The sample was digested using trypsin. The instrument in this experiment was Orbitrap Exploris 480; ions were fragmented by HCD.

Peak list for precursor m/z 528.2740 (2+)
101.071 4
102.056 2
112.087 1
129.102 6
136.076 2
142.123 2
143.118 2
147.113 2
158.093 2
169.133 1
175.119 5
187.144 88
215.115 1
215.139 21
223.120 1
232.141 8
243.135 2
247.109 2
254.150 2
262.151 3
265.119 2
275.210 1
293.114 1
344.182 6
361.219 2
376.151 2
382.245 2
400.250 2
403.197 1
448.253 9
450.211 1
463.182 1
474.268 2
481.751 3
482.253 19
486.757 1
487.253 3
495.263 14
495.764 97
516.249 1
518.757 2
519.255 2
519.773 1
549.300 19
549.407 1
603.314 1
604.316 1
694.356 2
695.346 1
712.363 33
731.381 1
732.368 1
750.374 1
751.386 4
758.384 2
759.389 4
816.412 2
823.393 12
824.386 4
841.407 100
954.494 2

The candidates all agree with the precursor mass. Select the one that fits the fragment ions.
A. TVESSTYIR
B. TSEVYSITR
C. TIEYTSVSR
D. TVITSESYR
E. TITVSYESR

Answer: C

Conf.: secure, 99%
Peaks accounted for:
m/z 841.407: y7
m/z 187.144: a2
m/z 712.363: y6
m/z 215.139: b2
m/z 549.300: y5
m/z 823.393: y7-H2O
m/z 448.253: y4
m/z 344.182: b3
m/z 175.119: y1
m/z 824.386: y7-NH3
m/z 262.151: y2
m/z 265.119: internal-YT
m/z 361.219: y3
m/z 158.093: y1-NH3
m/z 247.109: internal-YT-H2O
m/z 694.356: y6-H2O
m/z 954.494: y8
m/z 102.056: imm E
m/z 136.076: imm Y
m/z 243.135: internal-IE
m/z 293.114: internal-EY
m/z 112.087: imm R-NH3